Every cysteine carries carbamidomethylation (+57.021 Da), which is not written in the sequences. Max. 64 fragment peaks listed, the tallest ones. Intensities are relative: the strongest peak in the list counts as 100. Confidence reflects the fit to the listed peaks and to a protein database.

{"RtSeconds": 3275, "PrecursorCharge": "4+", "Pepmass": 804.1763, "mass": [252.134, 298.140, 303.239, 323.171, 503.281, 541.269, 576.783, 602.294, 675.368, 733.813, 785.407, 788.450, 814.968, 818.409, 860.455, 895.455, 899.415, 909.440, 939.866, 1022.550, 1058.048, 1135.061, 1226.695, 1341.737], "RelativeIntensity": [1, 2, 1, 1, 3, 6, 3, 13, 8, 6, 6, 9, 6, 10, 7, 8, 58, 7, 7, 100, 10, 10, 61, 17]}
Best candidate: QGAGQVTAADISAPAGVEIHNPELVIATLNEK
P(correct): 90%
Modified residues: none
Chemical formula: C139H229N39O48
Precursor mass error: +2.6 ppm
Matched intensity: 70%
Cleavages seen: 8 of 31
Protein: DNA-directed RNA polymerase subunit alpha (rpoA, A0AAI8ZK79)
Neutral mass: 3212.676 Da
Stretches of unproven order: Q1-V6, T7-D10, I11-A13, P14-V17, E18-N21, P22-V25, A27-T28, L29-K32
Peak assignments:
| m/z | ion |
|---|---|
| 503.281 | y4+ |
| 541.269 | b6+ |
| 675.368 | y6+ |
| 788.450 | y7+ |
| 860.455 | y15++ |
| 899.415 | b10+ |
| 1022.550 | y19++ |
| 1226.695 | y11+ |

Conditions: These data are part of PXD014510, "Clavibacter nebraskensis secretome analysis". The origin of the sample is Clavibacter nebraskensis NCPPB 2581. The sample: material: bacterial secretome; strain: DOAB232 (weakly aggressive); medium: tomato xylem sap (non-host). Digest: trypsin. Instrument for these spectra: Q Exactive.